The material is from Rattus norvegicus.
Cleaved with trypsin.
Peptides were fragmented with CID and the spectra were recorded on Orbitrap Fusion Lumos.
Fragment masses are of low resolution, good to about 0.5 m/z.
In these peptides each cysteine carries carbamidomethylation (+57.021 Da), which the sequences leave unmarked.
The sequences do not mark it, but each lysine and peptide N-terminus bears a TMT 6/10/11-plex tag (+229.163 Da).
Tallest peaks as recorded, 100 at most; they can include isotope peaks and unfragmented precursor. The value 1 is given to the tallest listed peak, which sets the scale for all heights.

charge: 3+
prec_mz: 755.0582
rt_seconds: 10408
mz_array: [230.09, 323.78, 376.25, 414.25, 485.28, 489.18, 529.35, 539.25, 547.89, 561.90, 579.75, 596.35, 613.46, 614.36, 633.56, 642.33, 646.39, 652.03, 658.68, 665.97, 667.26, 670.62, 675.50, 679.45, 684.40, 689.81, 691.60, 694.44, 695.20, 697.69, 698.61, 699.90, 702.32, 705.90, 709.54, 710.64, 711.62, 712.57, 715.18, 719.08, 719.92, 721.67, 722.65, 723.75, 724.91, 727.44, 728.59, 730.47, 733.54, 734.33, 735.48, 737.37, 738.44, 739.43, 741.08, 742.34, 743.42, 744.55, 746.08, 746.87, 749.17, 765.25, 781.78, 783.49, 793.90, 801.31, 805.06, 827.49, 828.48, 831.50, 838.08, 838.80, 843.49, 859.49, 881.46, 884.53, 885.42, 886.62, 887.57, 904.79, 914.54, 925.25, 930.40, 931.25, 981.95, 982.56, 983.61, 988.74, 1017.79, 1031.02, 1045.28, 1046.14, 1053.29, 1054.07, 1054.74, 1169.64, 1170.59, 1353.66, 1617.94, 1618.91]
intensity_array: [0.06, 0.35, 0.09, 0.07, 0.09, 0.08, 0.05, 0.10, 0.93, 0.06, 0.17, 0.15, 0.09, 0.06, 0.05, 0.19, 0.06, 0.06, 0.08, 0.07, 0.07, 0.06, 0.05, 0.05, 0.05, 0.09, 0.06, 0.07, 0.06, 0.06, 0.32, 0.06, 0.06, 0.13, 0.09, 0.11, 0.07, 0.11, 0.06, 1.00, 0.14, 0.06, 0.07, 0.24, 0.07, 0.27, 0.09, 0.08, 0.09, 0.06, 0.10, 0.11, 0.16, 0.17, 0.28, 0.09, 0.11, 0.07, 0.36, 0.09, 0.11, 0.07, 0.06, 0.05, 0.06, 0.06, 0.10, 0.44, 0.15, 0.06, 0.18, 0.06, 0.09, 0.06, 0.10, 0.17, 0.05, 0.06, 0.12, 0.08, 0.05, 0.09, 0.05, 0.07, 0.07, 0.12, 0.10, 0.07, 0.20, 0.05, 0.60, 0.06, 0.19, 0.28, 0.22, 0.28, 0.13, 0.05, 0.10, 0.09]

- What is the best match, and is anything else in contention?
  ALAQVDGVADFSVDRWER (confidence 0.99)

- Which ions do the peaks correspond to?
  y12 2+ at 719.08 | y8 2+ at 547.89 | b17 2+ at 1045.28 | b6 at 827.49 | y4 2+ at 323.78 | b10 at 1169.64 | b9 at 1054.74 | b7 at 884.53 | b4-NH3 or y9-H2O 2+ at 596.35 | b6 iso1 at 828.48 | b10 iso1 at 1170.59 | b15 2+ at 887.57 | precursor-H2O 3+ at 749.17 | b5 at 712.57 | b14 at 1617.94 | b14 iso1 at 1618.91 | b4 at 613.46 | y6-NH3 at 843.49 | b3 at 485.28 | y17 2+ at 981.95 | b5-H2O at 694.44 | b2 at 414.25 | y4 at 646.39 | b12 2+ at 702.32 | b7 iso1 at 885.42 | y7-NH3 at 930.40

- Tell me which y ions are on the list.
  y4, y8, y12 and y17.

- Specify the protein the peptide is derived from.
  Oxygen-dependent coproporphyrinogen-III oxidase, mitochondrial (Cpox, Q3B7D0), residues 155 to 172.

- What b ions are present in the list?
  b2, b3, b4, b5, b6, b7, b9, b10, b12, b14, b15 and b17.

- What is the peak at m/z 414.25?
  The ion b2 accounts for m/z 414.25: the first 2 residues (AL), charge 1+.